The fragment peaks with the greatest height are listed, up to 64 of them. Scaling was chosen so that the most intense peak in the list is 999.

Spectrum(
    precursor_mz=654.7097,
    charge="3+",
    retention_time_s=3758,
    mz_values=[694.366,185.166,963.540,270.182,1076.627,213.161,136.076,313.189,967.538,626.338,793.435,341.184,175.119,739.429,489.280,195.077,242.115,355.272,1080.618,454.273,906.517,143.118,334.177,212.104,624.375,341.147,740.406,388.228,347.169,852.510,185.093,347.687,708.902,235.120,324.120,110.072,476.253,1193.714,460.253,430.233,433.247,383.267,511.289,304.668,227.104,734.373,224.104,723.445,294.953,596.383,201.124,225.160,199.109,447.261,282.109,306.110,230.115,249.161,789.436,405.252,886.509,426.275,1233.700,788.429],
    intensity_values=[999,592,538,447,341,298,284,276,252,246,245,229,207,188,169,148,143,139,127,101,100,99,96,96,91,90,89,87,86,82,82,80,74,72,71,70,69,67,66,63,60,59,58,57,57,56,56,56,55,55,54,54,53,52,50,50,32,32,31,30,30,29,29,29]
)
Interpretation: LVGIYPSGVIGLVPHLGDR (confidence 99%)
Mods: none
Molecular formula: C91H148N24O24
Share of listed intensity explained: 62%
Source protein: Tumor necrosis factor receptor superfamily member 1A (TNFRSF1A, P19438)
Protein's organism: Homo sapiens
Precursor neutral mass: 1961.107 Da
Stretches of unproven order: L1-V2, P6-V9, P14-H15, G17-D18
Assignments: y6 at 694.366, a2 at 185.166, y9 at 963.540, b3 at 270.182, y10 at 1076.627, b2 at 213.161, imm Y at 136.076, y7 at 793.435, int. PSGV at 341.184, y1 at 175.119, int. PSG at 242.115, a4 at 355.272, y8 at 906.517, int. GIY at 334.177, y3 at 347.169, int. PS at 185.093, y6 2+ at 347.687, y14 2+ at 708.902, int. PH at 235.120, imm H at 110.072, y4 at 460.253, int. VGIY at 433.247, b4 at 383.267, int. PSGVIG at 511.289, int. PSG-H2O at 224.104, b9 at 886.509

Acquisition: Sample species: Homo sapiens. The experiment used HCD for fragmentation.